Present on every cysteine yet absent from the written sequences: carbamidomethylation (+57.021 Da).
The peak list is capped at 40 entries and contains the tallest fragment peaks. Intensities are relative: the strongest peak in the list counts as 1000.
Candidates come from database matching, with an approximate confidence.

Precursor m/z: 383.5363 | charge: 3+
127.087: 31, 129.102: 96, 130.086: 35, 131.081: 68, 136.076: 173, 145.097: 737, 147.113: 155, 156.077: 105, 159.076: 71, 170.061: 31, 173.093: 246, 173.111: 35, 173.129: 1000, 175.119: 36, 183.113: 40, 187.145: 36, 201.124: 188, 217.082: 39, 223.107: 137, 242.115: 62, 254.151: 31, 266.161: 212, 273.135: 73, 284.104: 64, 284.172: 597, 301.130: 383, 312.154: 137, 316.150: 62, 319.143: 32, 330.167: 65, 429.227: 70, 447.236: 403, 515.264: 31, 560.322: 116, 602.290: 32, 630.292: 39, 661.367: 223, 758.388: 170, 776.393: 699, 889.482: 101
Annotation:
- y1, 147.113
- y2, 284.172
- y3, 447.236
- y4, 560.322
- y5, 661.367
- y6, 776.393
- y7, 889.482
- b2, 173.093
- y1-18, 129.102
- y1-17, 130.086
- y2-18, 266.161
- y3-18, 429.227
- y6-18, 758.388
- b3-18, 242.115
- a2, 145.097
- internal-AS-28, 131.081
- internal-AS, 159.076
- internal-SL-28, 173.129
- internal-SL-18, 183.113
- internal-SL, 201.124
- internal-DT, 217.082
- internal-YH-28, 273.135
- internal-YH, 301.130
- internal-LDT-18, 312.154
- internal-SLD, 316.150
- internal-LDT, 330.167
- internal-TLYH, 515.264
- immonium Y, 136.076
Likeliest peptide: TASLDTLYHK 0.99
Precursor error: -0.2 ppm
Neutral mass: 1147.587 Da

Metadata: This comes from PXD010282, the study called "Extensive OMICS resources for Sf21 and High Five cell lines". Species in the dataset: Spodoptera frugiperda and Trichoplusia ni. Conditions of this sample: strain: High Five; material: cells; extract: tryptic peptides, high pH reversed-phase prefractionated; method: MaxQuant Andromeda peak list, HCD FTMS. The protease used was trypsin. The software merged each recognised isotope cluster into one peak at charge 1.